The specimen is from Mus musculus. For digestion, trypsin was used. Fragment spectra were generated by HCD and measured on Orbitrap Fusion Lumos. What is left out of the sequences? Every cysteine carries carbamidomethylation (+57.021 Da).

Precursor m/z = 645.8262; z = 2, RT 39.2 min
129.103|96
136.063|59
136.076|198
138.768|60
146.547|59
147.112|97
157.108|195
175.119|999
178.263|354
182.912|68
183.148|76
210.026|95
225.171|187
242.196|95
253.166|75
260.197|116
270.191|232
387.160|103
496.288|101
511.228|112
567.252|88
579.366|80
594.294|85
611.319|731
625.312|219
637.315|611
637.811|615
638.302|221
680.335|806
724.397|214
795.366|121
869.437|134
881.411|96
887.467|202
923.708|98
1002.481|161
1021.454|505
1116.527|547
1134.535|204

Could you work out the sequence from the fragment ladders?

Neutral mass 1289.638 Da (precursor m/z 645.8262, 2+).

From the C-terminus, the y series, with water plus one proton (19.018) as its origin:
y1 175.119: +156.101 = R
y(n) 567.252: +392.133 = a stretch that the mass alone does not identify
y(n) 680.335: +113.083 = L/I
y(n) 795.366: +115.031 = D
y(n) 1021.454: +226.088 = a gap that could be E + P
y(n) 1134.535: +113.081 = L/I
Difference between MH+ and the last y ion: 156.11 = R

Reading from the N-terminal end, the b series starts at a proton (1.007):
b2 270.191: +269.184 = a gap that could be L/I + R
b4 496.288: +226.097 = a gap that could be E + P
b5 611.319: +115.031 = D
b6 724.397: +113.078 = L/I
b7 887.467: +163.070 = Y
b9 1116.527: +229.060 = a gap that could be D + N
Gap from the last b ion to MH+ - H2O: 156.11 = R

That gives RL{226.097}DLY{229.060}R; these steps do not settle the rest. Read L as L or I.

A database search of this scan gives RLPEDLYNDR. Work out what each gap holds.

226.097 = PE (calculated 226.095)
229.060 = ND (calculated 229.070)
Total: 1289.636 Da calculated, 1289.638 Da from the precursor.

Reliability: 99%
Marked peaks: 136.076 = imm(Y); 157.108 = y(1)-18; 175.119 = y(1); 242.196 = a(2); 253.166 = b(2)-17; 270.191 = b(2); 387.160 = y(3)-17; 496.288 = b(4); 511.228 = y(8)^2; 567.252 = y(4); 594.294 = b(5)-17; 611.319 = b(5); 637.315 = precursor-17^2; 680.335 = y(5); 724.397 = b(6); 795.366 = y(6); 869.437 = b(7)-18; 887.467 = b(7); 1021.454 = y(8); 1116.527 = b(9); 1134.535 = y(9)